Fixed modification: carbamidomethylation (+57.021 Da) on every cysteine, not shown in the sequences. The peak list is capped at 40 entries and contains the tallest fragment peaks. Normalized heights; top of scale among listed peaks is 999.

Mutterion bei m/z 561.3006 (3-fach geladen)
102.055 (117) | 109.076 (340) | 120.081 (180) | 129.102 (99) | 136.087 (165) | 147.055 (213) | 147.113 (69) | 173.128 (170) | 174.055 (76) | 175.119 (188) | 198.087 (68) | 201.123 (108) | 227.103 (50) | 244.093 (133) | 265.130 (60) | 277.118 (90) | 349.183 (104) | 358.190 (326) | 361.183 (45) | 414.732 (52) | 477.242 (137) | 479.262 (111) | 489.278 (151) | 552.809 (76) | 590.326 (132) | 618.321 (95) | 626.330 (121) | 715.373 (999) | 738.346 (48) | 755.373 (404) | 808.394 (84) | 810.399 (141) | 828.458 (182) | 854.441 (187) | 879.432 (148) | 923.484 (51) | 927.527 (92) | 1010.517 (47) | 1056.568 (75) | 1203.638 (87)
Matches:
1) (+26.02)-HTTIFEVLPEKADR (0.80)
Peaks accounted for: imm(E) (102.055), imm(F) (120.081), a1 (136.087), y1 (175.119), int(PE) (227.103), b2 (265.130), int(FE) (277.118), y6-H2O²⁺ (349.183), y6²⁺ (358.190), y3 (361.183), y7²⁺ (414.732), b4 (479.262), y4 (489.278), y5 (618.321), b5 (626.330), y6 (715.373), b6 (755.373), y7 (828.458), b7 (854.441), y8 (927.527), y9 (1056.568), y10 (1203.638)

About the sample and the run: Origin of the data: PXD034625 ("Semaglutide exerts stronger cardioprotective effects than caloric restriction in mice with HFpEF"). Sampled organism(s): Mus musculus. Conditions of this sample: material: blood plasma. Protease for the digest: trypsin. The fragmentation method was HCD.